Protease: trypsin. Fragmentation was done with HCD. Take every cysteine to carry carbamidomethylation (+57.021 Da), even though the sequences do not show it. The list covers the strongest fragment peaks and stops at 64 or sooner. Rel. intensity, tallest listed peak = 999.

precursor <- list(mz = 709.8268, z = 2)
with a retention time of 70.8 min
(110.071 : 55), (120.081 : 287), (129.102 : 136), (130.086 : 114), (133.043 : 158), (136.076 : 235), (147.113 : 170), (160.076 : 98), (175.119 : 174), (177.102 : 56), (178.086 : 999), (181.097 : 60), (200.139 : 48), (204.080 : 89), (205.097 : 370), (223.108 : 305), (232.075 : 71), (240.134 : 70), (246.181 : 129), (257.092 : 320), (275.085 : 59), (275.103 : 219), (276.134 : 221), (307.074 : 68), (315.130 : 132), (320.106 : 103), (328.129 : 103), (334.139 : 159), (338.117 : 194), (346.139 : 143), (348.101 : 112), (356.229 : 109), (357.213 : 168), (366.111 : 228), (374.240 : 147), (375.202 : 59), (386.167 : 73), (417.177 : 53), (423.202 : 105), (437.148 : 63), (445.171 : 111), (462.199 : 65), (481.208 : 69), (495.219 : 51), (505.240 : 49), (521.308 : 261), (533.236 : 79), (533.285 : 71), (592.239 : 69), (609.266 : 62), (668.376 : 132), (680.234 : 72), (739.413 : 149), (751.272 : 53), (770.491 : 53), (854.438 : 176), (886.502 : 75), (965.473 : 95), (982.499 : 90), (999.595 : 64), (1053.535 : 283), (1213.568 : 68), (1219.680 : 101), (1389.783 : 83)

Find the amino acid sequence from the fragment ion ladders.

Precursor (2+) at m/z 709.8268: neutral mass 1417.639 Da.

y ions, from the C-terminus, starting at water plus a proton (19.018):
y1 147.113: +128.095 = K
y2 246.181: +99.068 = V
y3 374.240: +128.059 = Q
y4 521.308: +147.068 = F
y5 668.376: +147.068 = F
y6 739.413: +71.037 = A
y7 854.438: +115.025 = D
y8 982.499: +128.061 = Q
y9 1053.535: +71.036 = A
y10 1213.568: +160.033 = C(+57.02)
Beyond the last y ion, up to the whole peptide (MH+): 205.08 = Y with the terminal +42.01

b series from the N-terminal end, starting value H+ (1.007):
b(n) 366.111: +365.104 = residues left unassigned
b(n) 437.148: +71.037 = A
b(n) 680.234: +243.086 = possibly D + Q, or E + N, or G + W (order not shown)
b(n) 751.272: +71.038 = A

It matches [Acetyl]-YCAQDAFFQVK, which is 1417.634 Da by calculation.

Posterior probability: 99%
Marked peaks:
178.09	a1
120.08	F immonium
1053.54	y9
521.31	y4
136.08	Y immonium
366.11	b2
276.13	internal-FQ
338.12	a2
854.44	y7
147.11	y1
357.21	y3-NH3
334.14	internal-DAF
133.04	C(cam) immonium
739.41	y6
374.24	y3
129.10	y1-H2O
315.13	internal-AQD
668.38	y5
246.18	y2
130.09	y1-NH3
348.10	b2-H2O
356.23	y3-H2O
423.20	internal-FFQ
965.47	y8-NH3
982.50	y8
204.08	internal-CA-CO
386.17	internal-AQDA
680.23	b5
232.08	internal-CA
481.21	internal-DAFF
1213.57	y10
462.20	internal-QDAF
437.15	b3
375.20	internal-FQV
751.27	b6